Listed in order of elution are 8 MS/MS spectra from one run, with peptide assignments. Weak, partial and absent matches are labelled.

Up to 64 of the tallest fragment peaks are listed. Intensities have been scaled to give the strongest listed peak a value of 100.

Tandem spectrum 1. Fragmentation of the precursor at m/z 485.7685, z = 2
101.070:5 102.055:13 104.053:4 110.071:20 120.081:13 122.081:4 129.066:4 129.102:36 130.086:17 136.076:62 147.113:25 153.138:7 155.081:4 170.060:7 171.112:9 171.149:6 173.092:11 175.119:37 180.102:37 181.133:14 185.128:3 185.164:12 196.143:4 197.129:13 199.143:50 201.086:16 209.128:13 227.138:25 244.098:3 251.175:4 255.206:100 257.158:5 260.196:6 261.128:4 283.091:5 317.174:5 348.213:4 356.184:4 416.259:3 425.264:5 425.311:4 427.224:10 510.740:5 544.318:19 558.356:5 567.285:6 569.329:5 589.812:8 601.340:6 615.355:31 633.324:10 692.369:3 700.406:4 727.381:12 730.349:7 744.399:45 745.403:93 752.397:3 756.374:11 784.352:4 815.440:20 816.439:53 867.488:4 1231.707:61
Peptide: [+42.0106]-LAEAQQLR
Chance of being right: 80%
Ions assigned: 175.12 y1 | 416.26 y3 | 544.32 y4 | 615.36 y5 | 744.40 y6 | 815.44 y7 | 227.14 b2 | 356.18 b3 | 427.22 b4 | 727.38 y6-NH3 | 209.13 b2-H2O | 199.14 a2 | 101.07 immonium Q | 102.06 immonium E

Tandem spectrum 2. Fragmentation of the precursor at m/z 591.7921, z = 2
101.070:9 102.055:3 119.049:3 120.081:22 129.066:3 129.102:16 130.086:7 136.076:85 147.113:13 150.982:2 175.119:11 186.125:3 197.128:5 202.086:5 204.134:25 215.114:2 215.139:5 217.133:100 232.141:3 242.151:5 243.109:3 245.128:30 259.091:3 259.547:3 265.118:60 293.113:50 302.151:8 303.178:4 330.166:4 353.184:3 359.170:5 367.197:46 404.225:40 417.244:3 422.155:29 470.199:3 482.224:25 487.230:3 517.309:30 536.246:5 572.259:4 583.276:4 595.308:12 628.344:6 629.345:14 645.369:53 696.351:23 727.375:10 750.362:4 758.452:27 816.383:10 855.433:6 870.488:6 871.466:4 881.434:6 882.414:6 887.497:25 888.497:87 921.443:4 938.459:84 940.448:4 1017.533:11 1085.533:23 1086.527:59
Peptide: PFGGQTLDYGK
Chance of being right: 99%
Modifications: none | Error: -1.7 ppm
Ions assigned: 147.11 y1 | 204.13 y2 | 367.20 y3 | 482.22 y4 | 595.31 y5 | 696.35 y6 | 881.43 y8 | 938.46 y9 | 1085.53 y10 | 245.13 b2 | 302.15 b3 | 359.17 b4 | 487.23 b5 | 816.38 b8 | 129.10 y1-H2O | 130.09 y1-NH3 | 186.13 y2-H2O | 470.20 b5-NH3 | 217.13 a2 | 583.28 p-NH3 2+ | 197.13 int(TL-H2O) | 215.14 int(TL) | 243.11 int(GGQ) | 330.17 int(TLD) | 101.07 immonium Q | 120.08 immonium F | 136.08 immonium Y

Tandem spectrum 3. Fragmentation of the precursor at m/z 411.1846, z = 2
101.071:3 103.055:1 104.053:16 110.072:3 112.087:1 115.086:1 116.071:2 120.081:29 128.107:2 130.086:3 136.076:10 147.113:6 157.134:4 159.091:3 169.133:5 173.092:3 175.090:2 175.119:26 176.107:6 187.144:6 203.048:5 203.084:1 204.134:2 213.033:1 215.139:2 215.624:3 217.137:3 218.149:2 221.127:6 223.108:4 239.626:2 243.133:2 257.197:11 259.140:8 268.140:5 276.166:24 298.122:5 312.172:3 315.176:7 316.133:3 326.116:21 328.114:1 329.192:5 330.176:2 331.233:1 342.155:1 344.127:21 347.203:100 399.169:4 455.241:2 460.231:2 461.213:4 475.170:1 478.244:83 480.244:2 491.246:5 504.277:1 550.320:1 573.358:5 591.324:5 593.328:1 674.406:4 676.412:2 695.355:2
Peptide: C[+39.9949]SLMATR
Chance of being right: 75%
Ions assigned: 175.12 y1 | 276.17 y2 | 347.20 y3 | 478.24 y4 | 239.63 y4 2+ | 591.32 y5 | 344.13 b3 | 475.17 b4 | 259.14 y2-NH3 | 329.19 y3-H2O | 330.18 y3-NH3 | 460.23 y4-H2O | 461.21 y4-NH3 | 213.03 b2-H2O | 326.12 b3-H2O | 203.05 a2 | 316.13 a3 | 173.09 int(AT) | 175.09 int(MA-CO) | 203.08 int(MA) | 104.05 immonium M | 112.09 immonium R-NH3

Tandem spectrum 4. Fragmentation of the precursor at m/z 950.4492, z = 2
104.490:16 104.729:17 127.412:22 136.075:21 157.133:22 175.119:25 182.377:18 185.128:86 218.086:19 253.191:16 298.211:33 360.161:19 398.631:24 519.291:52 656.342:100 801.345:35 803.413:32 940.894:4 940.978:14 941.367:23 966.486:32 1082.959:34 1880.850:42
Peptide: LAIMDTC[+57.0215]QYFHTTAAR at M+1
Chance of being right: 90%
Modifications: carbamidomethylation on C7
Ions assigned: 175.12 y1 | 519.29 y5 | 656.34 y6 | 803.41 y7 | 966.49 y8 | 801.35 y13 2+ | 185.13 b2 | 298.21 b3 | 157.13 a2 | 360.16 int(IMD) | 136.08 immonium Y

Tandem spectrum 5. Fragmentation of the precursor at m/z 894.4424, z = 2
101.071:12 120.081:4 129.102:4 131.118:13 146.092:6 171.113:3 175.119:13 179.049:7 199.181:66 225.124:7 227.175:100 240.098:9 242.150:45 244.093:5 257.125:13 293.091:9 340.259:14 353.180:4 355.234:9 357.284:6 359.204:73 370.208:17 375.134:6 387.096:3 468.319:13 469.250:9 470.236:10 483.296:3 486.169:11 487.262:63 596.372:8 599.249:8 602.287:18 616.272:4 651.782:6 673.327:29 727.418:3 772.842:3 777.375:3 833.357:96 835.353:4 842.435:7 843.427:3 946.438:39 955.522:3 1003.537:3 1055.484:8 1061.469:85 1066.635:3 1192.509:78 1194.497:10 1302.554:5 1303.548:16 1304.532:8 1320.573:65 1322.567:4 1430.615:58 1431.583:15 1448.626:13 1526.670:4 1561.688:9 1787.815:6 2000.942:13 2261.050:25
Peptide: LLLQQMDIC[+57.0215]ADQPSR
Chance of being right: 99%
Modifications: carbamidomethylation on C9 | Error: -0.2 ppm
Ions assigned: 175.12 y1 | 359.20 y3 | 487.26 y4 | 602.29 y5 | 673.33 y6 | 833.36 y7 | 946.44 y8 | 1061.47 y9 | 1192.51 y10 | 1320.57 y11 | 1448.63 y12 | 227.18 b2 | 340.26 b3 | 468.32 b4 | 596.37 b5 | 727.42 b6 | 955.52 b8 | 469.25 y4-H2O | 470.24 y4-NH3 | 1302.55 y11-H2O | 1303.55 y11-NH3 | 651.78 y11-H2O 2+ | 1430.62 y12-H2O | 772.84 y13-NH3 2+ | 199.18 a2 | 242.15 int(LQ) | 244.09 int(DQ) | 257.13 int(QQ) | 355.23 int(LLQ) | 370.21 int(LQQ) | 375.13 int(QMD) | 483.30 int(LLQQ) | 101.07 immonium Q

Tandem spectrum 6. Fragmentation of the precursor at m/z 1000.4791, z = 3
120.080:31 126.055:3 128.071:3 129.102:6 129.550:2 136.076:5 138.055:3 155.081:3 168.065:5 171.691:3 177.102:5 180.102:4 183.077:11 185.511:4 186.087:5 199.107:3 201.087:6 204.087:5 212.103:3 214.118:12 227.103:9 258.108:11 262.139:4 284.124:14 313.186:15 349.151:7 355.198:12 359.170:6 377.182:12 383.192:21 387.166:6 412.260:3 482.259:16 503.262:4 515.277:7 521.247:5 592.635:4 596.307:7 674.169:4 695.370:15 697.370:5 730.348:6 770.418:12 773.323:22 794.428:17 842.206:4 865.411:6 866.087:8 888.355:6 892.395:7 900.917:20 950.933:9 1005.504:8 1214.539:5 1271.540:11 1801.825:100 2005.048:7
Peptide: EAGFPEGVVNVVPGFGTAGAALAN[+0.9840]HC[+57.0215]DVDK
Chance of being right: 90%
Modifications: deamidation on N24 and carbamidomethylation on C26 | Error: +0.8 ppm
Ions assigned: 262.14 y2 | 773.32 y6 | 387.17 y6 2+ | 888.36 y7 | 1214.54 y11 | 1801.83 y18 | 950.93 y19 2+ | 201.09 b2 | 258.11 b3 | 129.10 y1-H2O | 892.40 y18-H2O 2+ | 183.08 b2-H2O | 284.12 int(PEG) | 313.19 int(VVN) | 359.17 int(PGFG) | 377.18 int(FGTA) | 383.19 int(PEGV) | 482.26 int(PEGVV) | 596.31 int(PEGVVN) | 120.08 immonium F

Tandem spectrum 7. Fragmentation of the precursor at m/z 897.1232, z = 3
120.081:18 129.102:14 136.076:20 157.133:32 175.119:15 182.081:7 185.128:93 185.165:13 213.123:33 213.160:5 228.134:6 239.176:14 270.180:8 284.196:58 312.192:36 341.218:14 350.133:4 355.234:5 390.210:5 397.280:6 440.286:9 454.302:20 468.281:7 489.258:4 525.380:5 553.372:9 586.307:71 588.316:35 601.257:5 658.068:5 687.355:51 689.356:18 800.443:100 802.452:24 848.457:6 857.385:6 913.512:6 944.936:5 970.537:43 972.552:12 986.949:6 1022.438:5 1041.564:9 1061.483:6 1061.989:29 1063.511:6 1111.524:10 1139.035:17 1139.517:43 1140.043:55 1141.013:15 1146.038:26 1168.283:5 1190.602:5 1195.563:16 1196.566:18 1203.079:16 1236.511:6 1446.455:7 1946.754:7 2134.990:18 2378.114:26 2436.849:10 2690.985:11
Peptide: [+42.0106]-GLVVGVYADEEDKNDAGILTPTGWK
Chance of being right: 30%
Ions assigned: 390.21 y3 | 588.32 y5 | 689.36 y6 | 802.45 y7 | 972.55 y9 | 944.94 y17 2+ | 1061.99 y19 2+ | 1111.52 y20 2+ | 1140.04 y21 2+ | 2378.11 y22 | 213.12 b2 | 312.19 b3 | 468.28 b5 | 129.10 y1-H2O | 185.13 a2 | 284.20 a3 | 440.29 a5 | 350.13 int(YAD) | 355.23 int(VVGV) | 136.08 immonium Y

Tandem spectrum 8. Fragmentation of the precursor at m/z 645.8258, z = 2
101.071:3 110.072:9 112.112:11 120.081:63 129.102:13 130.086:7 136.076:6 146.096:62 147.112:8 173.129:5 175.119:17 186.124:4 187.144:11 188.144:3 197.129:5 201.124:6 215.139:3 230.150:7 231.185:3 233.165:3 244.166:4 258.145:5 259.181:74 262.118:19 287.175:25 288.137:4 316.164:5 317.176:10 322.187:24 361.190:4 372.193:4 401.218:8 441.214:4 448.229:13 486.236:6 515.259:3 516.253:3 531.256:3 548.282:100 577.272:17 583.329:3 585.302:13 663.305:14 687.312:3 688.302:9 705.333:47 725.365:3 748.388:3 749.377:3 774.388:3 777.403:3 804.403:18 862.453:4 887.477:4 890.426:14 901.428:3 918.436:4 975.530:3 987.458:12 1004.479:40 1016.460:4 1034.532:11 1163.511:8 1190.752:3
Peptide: [+26.0157]-IFNNIDPEFR
Chance of being right: 85%
Modifications: an acetaldehyde adduct on the N-terminus | Error: -2.6 ppm
Ions assigned: 175.12 y1 | 322.19 y2 | 548.28 y4 | 663.31 y5 | 1004.48 y8 | 287.18 b2 | 401.22 b3 | 515.26 b4 | 531.26 y4-NH3 | 987.46 y8-NH3 | 725.37 b6-H2O | 112.11 a1 | 259.18 a2 | 262.12 int(FN) | 120.08 immonium F

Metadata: The sample analysed here came from Drosophila melanogaster. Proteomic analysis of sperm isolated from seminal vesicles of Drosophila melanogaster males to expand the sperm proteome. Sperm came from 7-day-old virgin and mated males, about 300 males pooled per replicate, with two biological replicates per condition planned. The sample: strain: w1118; material: sperm from seminal vesicles; time: 7 days old; medium: cornmeal medium. Digestion enzyme: trypsin. Note that the instrument was Q Exactive.